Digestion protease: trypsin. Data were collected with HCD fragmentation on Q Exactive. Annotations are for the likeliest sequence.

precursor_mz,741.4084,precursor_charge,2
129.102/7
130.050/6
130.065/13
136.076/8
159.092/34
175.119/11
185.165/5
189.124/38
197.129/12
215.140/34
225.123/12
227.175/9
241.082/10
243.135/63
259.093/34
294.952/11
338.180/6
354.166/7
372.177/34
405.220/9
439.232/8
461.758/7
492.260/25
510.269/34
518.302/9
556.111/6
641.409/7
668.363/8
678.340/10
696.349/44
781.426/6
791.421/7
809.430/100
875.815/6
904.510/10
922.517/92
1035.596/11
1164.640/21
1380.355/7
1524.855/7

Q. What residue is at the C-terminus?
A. Residue: glycine (G).

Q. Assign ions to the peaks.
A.
189.124,y2 +LG
338.180,b3 +SIH
439.232,b4 +T
510.269,b5 +A
696.349,b6 +W
809.430,b7 +L
405.220,b7++
922.517,b8 +I
461.758,b8++
1035.596,b9 +L
518.302,b9++
1164.640,b10 +E
492.260,b5-H2O
678.340,b6-H2O
791.421,b7-H2O
904.510,b8-H2O
215.140,int LE-CO
225.123,int LE-H2O
227.175,int LI
241.082,int EE-H2O
243.135,int LE
259.093,int EE
354.166,int LEE-H2O
372.177,int LEE
159.092,imm. W

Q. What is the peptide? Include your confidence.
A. SIHTAWLILEELG, confident, 99%

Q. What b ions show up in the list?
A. b3, b4, b5, b6, b7, b8, b9 and b10.

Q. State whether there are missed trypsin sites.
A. Zero missed sites.